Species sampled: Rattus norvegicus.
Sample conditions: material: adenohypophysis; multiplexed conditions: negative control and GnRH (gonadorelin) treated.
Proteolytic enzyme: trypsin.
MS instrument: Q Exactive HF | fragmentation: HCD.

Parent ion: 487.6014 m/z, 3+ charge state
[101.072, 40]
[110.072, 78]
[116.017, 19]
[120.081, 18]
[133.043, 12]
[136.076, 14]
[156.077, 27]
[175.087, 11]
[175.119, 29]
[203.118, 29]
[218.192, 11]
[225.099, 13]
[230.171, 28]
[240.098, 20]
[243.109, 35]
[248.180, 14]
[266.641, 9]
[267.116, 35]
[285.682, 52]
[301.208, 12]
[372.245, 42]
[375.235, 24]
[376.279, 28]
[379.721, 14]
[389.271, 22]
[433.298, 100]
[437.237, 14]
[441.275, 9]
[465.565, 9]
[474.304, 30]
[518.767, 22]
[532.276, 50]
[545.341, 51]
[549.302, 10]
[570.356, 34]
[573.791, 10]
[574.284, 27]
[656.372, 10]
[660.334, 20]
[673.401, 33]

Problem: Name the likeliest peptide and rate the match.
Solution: [TMT6plex]-AAC[Carbamidomethyl]QQQAVTVR
Posterior probability: 0.99

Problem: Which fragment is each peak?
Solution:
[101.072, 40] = imm(Q)
[110.072, 78] = ?
[116.017, 19] = ?
[120.081, 18] = ?
[133.043, 12] = imm(C(cam))
[136.076, 14] = ?
[156.077, 27] = ?
[175.087, 11] = ?
[175.119, 29] = y1+
[203.118, 29] = ?
[218.192, 11] = ?
[225.099, 13] = ?
[230.171, 28] = tag ion
[240.098, 20] = ?
[243.109, 35] = ?
[248.180, 14] = ?
[266.641, 9] = ?
[267.116, 35] = ?
[285.682, 52] = ?
[301.208, 12] = b1+
[372.245, 42] = b2+
[375.235, 24] = y3+
[376.279, 28] = ?
[379.721, 14] = ?
[389.271, 22] = ?
[433.298, 100] = ?
[437.237, 14] = ?
[441.275, 9] = ?
[465.565, 9] = ?
[474.304, 30] = y4+
[518.767, 22] = ?
[532.276, 50] = b3+
[545.341, 51] = y5+
[549.302, 10] = ?
[570.356, 34] = ?
[573.791, 10] = ?
[574.284, 27] = ?
[656.372, 10] = y6-NH3+
[660.334, 20] = b4+
[673.401, 33] = y6+

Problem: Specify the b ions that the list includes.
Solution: b1, b2, b3 and b4.